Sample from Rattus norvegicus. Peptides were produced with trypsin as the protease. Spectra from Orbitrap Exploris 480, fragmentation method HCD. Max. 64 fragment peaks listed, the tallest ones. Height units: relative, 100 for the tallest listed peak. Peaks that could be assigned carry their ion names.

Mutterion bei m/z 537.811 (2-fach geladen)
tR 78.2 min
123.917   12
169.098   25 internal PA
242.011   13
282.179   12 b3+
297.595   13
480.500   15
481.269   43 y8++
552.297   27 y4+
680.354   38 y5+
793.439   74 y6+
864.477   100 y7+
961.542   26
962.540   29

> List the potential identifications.
LPALQMFVR (prob. 0.99)

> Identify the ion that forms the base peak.
Ion: y7+. m/z: 864.477. Corresponds to the last 7 residues (ALQMFVR), charge 1+.